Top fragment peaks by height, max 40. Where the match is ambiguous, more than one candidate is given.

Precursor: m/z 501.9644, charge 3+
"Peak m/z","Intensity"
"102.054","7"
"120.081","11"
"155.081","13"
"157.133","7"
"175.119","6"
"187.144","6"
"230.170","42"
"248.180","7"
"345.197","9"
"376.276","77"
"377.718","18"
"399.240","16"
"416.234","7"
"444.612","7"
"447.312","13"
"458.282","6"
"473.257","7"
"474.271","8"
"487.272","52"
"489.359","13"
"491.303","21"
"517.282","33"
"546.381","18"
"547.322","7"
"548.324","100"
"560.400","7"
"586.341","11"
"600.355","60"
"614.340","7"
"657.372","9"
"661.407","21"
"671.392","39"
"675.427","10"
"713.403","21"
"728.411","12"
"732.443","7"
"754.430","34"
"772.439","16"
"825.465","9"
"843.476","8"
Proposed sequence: [TMT6plex]-DAALATALGDK[TMT6plex], probability 99%
Calculated mass: 1502.8710 Da; Mass error: +0.2 ppm; Explained intensity: 65%; Bonds covered: 10 of 10; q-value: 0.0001; Order taken from the database: none
Ion assignments: intact tag = 230.170, b1 = 345.197, y1 = 376.276, b2 = 416.234, y2-NH3 = 474.271, b3 = 487.272, y2 = 491.303, y3 = 548.324, b4 = 600.355, y4 = 661.407, b5 = 671.392, y5 = 732.443, b6-H2O = 754.430, b6 = 772.439, b7-H2O = 825.465, b7 = 843.476

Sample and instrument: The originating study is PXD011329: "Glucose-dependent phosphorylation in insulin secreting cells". The sample originates from Rattus norvegicus. Sample conditions: strain: INS-1E; material: cell lysate; medium: Krebs-Ringer bicarbonate HEPES buffer; multiplexed conditions: high glucose 16.7 mM and low glucose 2.5 mM at 5, 30 and 60 min. The digestion used trypsin. Data were collected on LTQ Orbitrap Elite.